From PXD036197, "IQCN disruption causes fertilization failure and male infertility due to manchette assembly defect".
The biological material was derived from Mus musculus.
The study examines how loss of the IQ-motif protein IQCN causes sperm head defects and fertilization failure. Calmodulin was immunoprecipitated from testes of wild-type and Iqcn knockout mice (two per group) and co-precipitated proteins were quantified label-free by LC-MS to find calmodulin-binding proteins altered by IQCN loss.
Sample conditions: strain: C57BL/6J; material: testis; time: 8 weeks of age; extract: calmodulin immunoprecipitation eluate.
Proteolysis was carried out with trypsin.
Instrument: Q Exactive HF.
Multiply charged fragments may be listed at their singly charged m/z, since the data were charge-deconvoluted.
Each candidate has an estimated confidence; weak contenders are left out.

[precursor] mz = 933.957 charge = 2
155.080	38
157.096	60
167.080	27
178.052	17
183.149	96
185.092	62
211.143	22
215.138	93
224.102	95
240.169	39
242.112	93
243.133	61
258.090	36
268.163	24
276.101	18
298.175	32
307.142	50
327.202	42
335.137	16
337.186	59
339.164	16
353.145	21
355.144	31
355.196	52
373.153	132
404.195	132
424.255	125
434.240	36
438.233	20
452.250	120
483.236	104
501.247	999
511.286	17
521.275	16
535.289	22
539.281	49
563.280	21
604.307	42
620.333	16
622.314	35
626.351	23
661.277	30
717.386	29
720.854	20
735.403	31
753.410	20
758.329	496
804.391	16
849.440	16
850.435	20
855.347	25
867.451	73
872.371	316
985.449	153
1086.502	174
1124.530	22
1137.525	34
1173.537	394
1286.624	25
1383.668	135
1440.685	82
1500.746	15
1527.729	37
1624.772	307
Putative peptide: LEPSGPISTINPC[Carbamidomethyl]PPC[Carbamidomethyl]K 0.99
Modified residues: carbamidomethylation on C13 and carbamidomethylation on C16
Elemental formula: C80H131N21O26S2
Explained intensity: 83%
Backbone bonds with an ion: 14 of 16
Neutral mass: 1865.899 Da
Order taken from the database: L1-E2, C16-K17
Ions assigned:
int GP: 155.080
int PS-CO: 157.096
int PS-H2O: 167.080
int PI-CO: 183.149
int PS: 185.092
int PI: 211.143
a2: 215.138
int PSG-H2O: 224.102
int PSG: 242.112
b2: 243.133
int PC[Carbamidomethyl]: 258.090
int GPI: 268.163
int PIS: 298.175
y2: 307.142
int PSGP: 339.164
int PC[Carbamidomethyl]P: 355.144
int SGPI: 355.196
y3: 404.195
int PSGPI: 452.250
y4-H2O: 483.236
y4: 501.247
int PSGPIS: 539.281
b6-H2O: 563.280
int PISTIN: 626.351
y5: 661.277
y13 2+: 720.854
y6: 758.329
y7-NH3: 855.347
y7: 872.371
y8: 985.449
y9: 1086.502
y10: 1173.537
y11: 1286.624
y12: 1383.668
y13: 1440.685
y14: 1527.729
y15: 1624.772